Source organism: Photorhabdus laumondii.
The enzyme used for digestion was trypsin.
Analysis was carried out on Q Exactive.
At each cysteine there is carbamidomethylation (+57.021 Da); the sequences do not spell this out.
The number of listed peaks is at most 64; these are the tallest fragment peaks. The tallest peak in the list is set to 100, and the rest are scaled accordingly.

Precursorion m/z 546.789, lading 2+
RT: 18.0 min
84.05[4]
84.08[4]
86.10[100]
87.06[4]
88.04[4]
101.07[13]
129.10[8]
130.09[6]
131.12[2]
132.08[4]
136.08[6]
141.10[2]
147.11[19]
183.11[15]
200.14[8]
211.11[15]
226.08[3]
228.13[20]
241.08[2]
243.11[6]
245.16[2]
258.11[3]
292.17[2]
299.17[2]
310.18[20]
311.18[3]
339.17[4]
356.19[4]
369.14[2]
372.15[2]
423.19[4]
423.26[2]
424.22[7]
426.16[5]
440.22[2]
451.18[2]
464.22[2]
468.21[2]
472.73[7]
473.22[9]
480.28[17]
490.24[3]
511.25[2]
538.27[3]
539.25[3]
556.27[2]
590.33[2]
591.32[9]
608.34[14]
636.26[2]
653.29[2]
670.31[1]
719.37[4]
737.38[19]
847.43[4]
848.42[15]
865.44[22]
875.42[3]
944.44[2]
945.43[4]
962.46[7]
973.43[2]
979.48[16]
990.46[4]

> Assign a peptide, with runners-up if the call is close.
1) LNQEQGLYK: 99%

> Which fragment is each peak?
84.05 imm. E-H2O, 84.08 imm. K-NH3, 86.10 imm. L/I, 87.06 imm. N, 101.07 imm. Q, 129.10 y1-H2O, 130.09 y1-NH3, 136.08 imm. Y, 147.11 y1, 200.14 a2, 211.11 b2-NH3, 228.13 b2, 243.11 int. NQ, 258.11 int. QE, 292.17 y2-H2O, 299.17 int. QGL, 310.18 y2, 311.18 y2 iso1, 339.17 b3-NH3, 356.19 b3, 372.15 int. NQE, 423.26 y3, 424.22 y7-H2O(2+), 468.21 b4-NH3, 480.28 y4, 490.24 y8(2+), 538.27 parent-NH3(2+), 591.32 y5-NH3, 608.34 y5, 653.29 b6-NH3, 670.31 b6, 719.37 y6-H2O, 737.38 y6, 847.43 y7-H2O, 848.42 y7-NH3, 865.44 y7, 962.46 y8-NH3, 979.48 y8

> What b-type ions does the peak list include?
b2, b3 and b6.

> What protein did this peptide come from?
Killer protein of pyocin s3 (GPY51_13220, A0A6L9JLV3), residues 545 to 553.

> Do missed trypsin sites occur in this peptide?
None present.